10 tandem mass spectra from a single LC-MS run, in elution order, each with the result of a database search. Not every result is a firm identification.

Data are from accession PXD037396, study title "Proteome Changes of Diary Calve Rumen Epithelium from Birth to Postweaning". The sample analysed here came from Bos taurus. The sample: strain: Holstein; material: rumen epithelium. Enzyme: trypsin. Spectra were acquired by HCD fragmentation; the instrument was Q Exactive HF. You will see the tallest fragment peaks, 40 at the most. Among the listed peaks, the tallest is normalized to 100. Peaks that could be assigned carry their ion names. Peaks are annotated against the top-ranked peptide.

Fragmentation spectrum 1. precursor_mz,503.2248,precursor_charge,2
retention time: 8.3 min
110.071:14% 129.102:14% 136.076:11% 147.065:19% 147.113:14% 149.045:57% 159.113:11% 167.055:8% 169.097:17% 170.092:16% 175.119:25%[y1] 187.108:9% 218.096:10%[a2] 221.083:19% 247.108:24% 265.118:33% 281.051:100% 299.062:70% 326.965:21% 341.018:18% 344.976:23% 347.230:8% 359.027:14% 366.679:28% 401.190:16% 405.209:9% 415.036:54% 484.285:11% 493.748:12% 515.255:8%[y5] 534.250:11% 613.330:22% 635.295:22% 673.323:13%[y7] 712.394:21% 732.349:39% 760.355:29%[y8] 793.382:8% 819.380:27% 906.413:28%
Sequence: NMSSAGPEGR - probable
Bonds covered: 4 of 9
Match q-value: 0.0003
Protein match: Plakophilin-2 (PKP2, A4IF71)
Probably co-isolated: VSSPTETER [z=2] - 187.108: b2 | 405.209: y3 | 534.250: y4 | 635.295: y5 | 732.349: y6 | 819.380: y7 | 906.413: y8

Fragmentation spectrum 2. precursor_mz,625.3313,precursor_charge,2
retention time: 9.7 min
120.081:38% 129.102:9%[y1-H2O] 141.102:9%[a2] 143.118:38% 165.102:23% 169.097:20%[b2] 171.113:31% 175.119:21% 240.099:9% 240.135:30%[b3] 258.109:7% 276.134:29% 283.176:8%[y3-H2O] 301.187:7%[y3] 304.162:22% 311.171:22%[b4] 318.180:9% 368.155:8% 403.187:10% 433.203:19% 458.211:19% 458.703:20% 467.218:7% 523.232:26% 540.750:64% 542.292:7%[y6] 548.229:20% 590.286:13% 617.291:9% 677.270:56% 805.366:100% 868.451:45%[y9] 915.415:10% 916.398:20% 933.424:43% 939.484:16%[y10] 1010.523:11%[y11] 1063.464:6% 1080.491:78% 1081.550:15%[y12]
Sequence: APAAAPTQGPSPGK - probable
Bonds covered: 6 of 13
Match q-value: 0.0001
Probably co-isolated: AVFQKEDEER [z=2] - 171.113: b2 | 175.119: y1 | 304.162: y2 | 318.180: b3 | 433.203: y3 | 548.229: y4 | 677.270: y5 | 805.366: y6 | 933.424: y7 | 1080.491: y8

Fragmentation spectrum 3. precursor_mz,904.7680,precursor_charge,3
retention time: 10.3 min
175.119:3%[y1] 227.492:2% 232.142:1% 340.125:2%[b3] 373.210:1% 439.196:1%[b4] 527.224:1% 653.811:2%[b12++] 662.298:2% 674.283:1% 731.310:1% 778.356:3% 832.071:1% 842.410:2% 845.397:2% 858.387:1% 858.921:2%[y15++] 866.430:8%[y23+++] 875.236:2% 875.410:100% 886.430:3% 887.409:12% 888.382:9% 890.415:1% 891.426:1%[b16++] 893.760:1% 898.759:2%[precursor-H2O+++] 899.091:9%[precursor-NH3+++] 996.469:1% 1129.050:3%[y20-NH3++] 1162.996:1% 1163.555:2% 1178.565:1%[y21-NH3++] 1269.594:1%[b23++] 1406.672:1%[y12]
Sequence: DSHVEQSGRPGRPSQYTQGQEVNR - probable
Bonds covered: 7 of 23
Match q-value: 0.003
Protein match: Repetin (RPTN, A0A3Q1M4I0)

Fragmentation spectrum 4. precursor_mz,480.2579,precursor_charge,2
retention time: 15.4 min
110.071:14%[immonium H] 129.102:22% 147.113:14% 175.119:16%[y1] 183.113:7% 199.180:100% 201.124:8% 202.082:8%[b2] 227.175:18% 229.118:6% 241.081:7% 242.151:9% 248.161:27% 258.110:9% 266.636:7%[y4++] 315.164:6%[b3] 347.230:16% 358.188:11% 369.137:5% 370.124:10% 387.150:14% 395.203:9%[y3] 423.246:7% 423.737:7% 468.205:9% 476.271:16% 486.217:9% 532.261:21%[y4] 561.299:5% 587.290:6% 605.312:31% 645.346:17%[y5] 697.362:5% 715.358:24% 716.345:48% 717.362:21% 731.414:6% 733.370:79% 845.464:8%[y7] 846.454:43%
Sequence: NSLLHGYR - secure
Bonds covered: 6 of 7
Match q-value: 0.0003
Protein match: TBC1 domain family member 17 (TBC1D17, F1N196)
Probably co-isolated: LLQEEVTK [z=2] - 147.113: y1 | 227.175: b2 | 248.161: y2 | 347.230: y3 | 476.271: y4 | 605.312: y5 | 733.370: y6 | 846.454: y7

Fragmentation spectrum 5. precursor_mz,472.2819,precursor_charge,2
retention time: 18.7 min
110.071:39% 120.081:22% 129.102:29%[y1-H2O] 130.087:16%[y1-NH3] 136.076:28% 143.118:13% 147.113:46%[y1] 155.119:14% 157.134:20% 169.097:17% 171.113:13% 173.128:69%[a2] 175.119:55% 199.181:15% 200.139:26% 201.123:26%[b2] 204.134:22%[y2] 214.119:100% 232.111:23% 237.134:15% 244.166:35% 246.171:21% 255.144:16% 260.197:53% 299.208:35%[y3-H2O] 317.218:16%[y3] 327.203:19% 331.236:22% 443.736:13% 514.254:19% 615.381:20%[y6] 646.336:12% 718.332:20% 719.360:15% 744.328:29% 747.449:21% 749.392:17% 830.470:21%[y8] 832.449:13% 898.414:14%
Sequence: LSQGQILGK - secure
Bonds covered: 6 of 8
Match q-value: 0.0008
Protein match: Desmoglein 2 (DSG2, A0AAA9RYG1)

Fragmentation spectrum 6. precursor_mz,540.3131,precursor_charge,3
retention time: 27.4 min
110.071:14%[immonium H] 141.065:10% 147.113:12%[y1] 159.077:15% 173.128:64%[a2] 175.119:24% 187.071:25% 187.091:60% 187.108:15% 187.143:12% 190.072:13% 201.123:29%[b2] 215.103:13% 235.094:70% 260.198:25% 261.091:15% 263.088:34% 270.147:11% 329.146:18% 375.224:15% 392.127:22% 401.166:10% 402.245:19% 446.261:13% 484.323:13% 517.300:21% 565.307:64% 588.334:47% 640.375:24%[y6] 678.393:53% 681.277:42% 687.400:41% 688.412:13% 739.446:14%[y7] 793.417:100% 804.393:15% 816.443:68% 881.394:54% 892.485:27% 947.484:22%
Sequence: VTHLSTLQVGSLHVK - probable
Bonds covered: 4 of 14
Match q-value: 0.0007
Protein match: Hydroxyacylglutathione hydrolase, mitochondrial (HAGH, Q3B7M2)
Probably co-isolated: MMEVAAADIK [z=2] - 260.198: y2 | 263.088: b2 | 375.224: y3 | 446.261: y4 | 517.300: y5 | 588.334: y6 | 687.400: y7 | 816.443: y8 | 947.484: y9

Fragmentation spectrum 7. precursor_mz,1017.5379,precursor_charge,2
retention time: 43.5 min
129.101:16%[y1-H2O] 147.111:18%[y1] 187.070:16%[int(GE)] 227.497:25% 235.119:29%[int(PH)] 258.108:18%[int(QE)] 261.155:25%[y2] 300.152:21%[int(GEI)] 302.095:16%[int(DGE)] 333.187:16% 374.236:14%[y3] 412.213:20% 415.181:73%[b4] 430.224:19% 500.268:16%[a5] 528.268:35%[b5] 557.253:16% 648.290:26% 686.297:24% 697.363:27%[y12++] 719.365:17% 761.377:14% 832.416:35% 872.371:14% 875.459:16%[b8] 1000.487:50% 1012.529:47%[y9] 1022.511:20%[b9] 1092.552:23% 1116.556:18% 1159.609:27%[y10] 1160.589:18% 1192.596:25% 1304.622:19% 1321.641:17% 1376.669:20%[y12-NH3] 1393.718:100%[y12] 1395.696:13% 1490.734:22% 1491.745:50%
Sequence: LDGEIIPHFPANQEVLNK - probable
Bonds covered: 8 of 17
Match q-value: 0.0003
Protein match: Adenylosuccinate synthetase isozyme 2 (ADSS2, A7MBG0)

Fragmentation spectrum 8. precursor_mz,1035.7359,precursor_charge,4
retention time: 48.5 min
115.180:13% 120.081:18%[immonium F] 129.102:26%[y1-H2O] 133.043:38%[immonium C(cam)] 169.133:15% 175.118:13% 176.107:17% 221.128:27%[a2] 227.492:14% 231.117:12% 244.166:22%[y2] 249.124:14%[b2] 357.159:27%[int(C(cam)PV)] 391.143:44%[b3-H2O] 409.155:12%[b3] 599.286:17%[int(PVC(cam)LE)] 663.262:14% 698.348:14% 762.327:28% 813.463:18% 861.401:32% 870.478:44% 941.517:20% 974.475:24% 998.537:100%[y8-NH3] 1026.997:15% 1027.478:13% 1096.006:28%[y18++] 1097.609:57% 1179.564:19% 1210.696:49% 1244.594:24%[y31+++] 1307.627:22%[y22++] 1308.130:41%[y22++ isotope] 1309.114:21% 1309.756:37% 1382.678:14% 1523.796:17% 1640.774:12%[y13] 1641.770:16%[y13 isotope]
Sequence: FTC(cam)PVC(cam)LEVYEKPVQVPC(cam)GHVFC(cam)SAC(cam)LQEC(cam)LKPK - uncertain

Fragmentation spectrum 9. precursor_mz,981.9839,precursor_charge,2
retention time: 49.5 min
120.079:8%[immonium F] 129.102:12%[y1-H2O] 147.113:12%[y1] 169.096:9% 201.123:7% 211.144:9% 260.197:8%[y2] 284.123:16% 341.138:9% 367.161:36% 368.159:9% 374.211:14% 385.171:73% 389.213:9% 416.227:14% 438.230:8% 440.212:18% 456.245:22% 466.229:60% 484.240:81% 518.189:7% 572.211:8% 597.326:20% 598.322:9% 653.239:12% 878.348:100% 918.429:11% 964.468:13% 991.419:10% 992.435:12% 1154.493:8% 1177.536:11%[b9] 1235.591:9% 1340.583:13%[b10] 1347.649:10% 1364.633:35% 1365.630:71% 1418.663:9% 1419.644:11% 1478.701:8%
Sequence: LFEC(cam)DRDQLYYSLLK - probable
Bonds covered: 4 of 14
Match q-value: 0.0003
Protein match: Leucine-rich PPR motif-containing protein, mitochondrial (LRPPRC, A0AAA9SR44)

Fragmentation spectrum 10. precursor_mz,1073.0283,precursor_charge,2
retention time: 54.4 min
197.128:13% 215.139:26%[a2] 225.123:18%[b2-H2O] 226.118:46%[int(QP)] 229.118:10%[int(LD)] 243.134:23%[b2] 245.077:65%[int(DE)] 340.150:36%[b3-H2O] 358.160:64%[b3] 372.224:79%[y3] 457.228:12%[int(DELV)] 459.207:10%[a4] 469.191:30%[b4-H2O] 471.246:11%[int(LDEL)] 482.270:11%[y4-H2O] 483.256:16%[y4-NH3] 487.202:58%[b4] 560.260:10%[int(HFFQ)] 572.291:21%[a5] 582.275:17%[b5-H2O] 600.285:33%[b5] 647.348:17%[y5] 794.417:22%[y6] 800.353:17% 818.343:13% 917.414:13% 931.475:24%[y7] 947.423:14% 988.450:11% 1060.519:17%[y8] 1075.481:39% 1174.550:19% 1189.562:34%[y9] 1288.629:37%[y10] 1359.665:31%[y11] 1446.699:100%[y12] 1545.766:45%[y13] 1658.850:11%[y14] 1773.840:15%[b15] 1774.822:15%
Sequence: ELDELVSAVEEHFFQPQK - secure
Bonds covered: 13 of 17
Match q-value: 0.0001
Protein match: PGM2 protein (PGM2, A6QQ11)